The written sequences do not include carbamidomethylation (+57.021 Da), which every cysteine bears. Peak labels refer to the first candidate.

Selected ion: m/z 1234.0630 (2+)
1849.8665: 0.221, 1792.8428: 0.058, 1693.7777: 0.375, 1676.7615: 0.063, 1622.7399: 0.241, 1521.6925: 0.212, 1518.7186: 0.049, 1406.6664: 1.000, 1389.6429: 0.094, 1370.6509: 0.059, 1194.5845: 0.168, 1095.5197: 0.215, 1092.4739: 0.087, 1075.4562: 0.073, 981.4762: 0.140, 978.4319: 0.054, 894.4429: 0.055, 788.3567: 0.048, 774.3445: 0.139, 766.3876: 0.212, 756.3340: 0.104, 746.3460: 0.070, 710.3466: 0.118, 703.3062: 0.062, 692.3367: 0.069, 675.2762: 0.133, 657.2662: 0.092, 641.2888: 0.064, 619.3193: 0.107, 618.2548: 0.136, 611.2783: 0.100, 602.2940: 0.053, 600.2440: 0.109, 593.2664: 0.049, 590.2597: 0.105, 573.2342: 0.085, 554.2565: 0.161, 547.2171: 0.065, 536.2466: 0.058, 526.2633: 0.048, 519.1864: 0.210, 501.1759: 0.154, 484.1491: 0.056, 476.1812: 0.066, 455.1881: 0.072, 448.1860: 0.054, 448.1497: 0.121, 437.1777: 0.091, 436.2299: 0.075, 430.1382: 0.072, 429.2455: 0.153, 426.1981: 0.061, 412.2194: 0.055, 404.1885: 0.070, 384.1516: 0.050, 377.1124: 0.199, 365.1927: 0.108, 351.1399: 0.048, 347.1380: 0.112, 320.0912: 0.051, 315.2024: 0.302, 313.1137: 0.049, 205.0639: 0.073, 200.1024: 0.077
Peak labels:
315.2024  y3 +PAK
429.2455  y4 +N
619.3193  y5 +W(+3.99)
766.3876  y6 +F
894.4429  y7 +Q
981.4762  y8 +S
1095.5197  y9 +N
1194.5845  y10 +V
1406.6664  y12 +PD
1521.6925  y13 +D
1622.7399  y14 +T
1693.7777  y15 +A
1792.8428  y16 +V
1849.8665  y17 +G
200.1024  b3 +AAG
347.1380  b4 +M(+15.99)
519.1864  b6 +GD
618.2548  b7 +V
675.2762  b8 +G
774.3445  b9 +V
412.2194  y4-NH3
602.2940  y5-NH3
1389.6429  y12-NH3
1676.7615  y15-NH3
455.1881  b6-CH4SO
501.1759  b6-H2O
554.2565  b7-CH4SO
600.2440  b7-H2O
611.2783  b8-CH4SO
657.2662  b8-H2O
710.3466  b9-CH4SO
756.3340  b9-H2O
590.2597  a7
746.3460  a9
205.0639  internal GM(+15.99)
320.0912  internal M(+15.99)GD
377.1124  internal GM(+15.99)GD
426.1981  internal PDVN
641.2888  internal PDVNSQ
Peptide: AAGM(+15.99)GDVGVATDPDVNSQFW(+3.99)NPAK
ID confidence: probable
Mods: oxidation on M4 and oxidation to kynurenine on W20
Chemical formula: C105H159N29O38S
Calculated monoisotopic mass: 2466.1122 Da
Mass error: -0.3 ppm
Bond coverage: 17 of 23
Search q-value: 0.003
Measured neutral mass: 2466.111 Da
Residues the ladder does not order: A1-G3, G5-D6, P13-D14, P22-K24

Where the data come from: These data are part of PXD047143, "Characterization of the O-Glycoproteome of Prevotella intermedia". Organism: Prevotella intermedia ATCC 25611 = DSM 20706. Prevotella intermedia was fractionated into membrane, soluble, detergent-extracted inner membrane and outer membrane vesicle samples to characterise its O-glycoproteome. Some membrane and vesicle samples were partially deglycosylated with trifluoromethanesulfonic acid. Proteins were separated by SDS-PAGE into 12 gel segments, digested and analysed by LC-MS/MS. Sample conditions: strain: ATCC 25611. Proteolysis: trypsin. Which instrument? Orbitrap Fusion Lumos.